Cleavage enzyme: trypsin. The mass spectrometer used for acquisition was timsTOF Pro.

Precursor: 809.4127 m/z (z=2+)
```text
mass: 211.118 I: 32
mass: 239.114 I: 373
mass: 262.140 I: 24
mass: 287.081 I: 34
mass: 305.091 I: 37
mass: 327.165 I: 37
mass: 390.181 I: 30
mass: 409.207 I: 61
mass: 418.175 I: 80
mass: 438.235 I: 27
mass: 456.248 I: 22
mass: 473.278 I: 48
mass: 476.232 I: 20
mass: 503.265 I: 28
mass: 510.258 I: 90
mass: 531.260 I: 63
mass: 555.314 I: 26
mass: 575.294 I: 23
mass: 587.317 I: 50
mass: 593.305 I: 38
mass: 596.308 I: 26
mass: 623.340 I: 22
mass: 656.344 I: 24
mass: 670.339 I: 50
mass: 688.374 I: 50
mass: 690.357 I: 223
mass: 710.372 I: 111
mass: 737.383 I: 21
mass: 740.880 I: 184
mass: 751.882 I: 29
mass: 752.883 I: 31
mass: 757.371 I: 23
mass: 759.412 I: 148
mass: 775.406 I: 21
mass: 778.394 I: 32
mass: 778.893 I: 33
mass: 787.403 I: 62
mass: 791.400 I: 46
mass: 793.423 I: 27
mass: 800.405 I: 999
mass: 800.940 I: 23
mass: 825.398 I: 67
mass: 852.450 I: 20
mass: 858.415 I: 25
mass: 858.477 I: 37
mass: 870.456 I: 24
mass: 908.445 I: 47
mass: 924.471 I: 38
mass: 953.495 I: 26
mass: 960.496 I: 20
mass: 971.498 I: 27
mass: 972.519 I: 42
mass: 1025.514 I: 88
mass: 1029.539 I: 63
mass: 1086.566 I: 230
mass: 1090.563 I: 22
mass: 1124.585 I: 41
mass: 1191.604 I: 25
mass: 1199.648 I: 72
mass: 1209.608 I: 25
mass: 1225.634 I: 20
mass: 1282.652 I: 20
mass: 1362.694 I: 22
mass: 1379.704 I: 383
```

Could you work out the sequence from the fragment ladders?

With a charge of 2+, the precursor at m/z 809.4127 amounts to 1616.811 Da as a neutral molecule.

y series, C-terminal residue first, counted from water plus a proton (19.018):
y2 262.140: +243.122 = a mass that would fit D + K, or R + S
y3 409.207: +147.067 = F
y4 510.258: +101.051 = T
y5 623.340: +113.082 = L/I
y6 710.372: +87.032 = S
y7 825.398: +115.026 = D
y8 924.471: +99.073 = V
y9 1025.514: +101.043 = T
y10 1124.585: +99.071 = V
y11 1225.634: +101.049 = T
y12 1282.652: +57.018 = G
y13 1379.704: +97.052 = P
Step from the final y ion to the whole peptide (MH+): 238.11 = a mass that would fit H + T

b fragments, read from the N-terminus, starting with one proton (1.007):
b2 239.114: +238.107 = a mass that would fit H + T
b(n) 593.305: +354.191 = an unread stretch
b(n) 793.423: +200.118 = a mass that would fit L/I + S, or T + V
b(n) 908.445: +115.022 = D
b(n) 1209.608: +301.163 = an unread stretch
How far from the last b ion to MH+ minus water? 390.20 = an unread stretch

Combined: [238.107 Da]PGTVTVDSLTF[243.122 Da]. These steps give only the mass of each gap. Each L may be isoleucine.

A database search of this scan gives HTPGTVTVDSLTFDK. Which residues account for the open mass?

Gap 238.107 -> HT (238.107)
Gap 243.122 -> DK (243.122)
The peptide's calculated mass is 1616.805 Da.

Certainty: 0.99
Peaks accounted for:
262.140,y2
409.207,y3
510.258,y4
623.340,y5
710.372,y6
825.398,y7
924.471,y8
1025.514,y9
1124.585,y10
1225.634,y11
1282.652,y12
1379.704,y13
690.357,y13^2
740.880,y14^2
239.114,b2
593.305,b6
793.423,b8
908.445,b9
1209.608,b12
575.294,b6-H2O
775.406,b8-H2O
1090.563,b11-H2O
1191.604,b12-H2O
596.308,b12-H2O^2
211.118,a2
800.405,prec-H2O^2
456.248,int. PGTVT
555.314,int. PGTVTV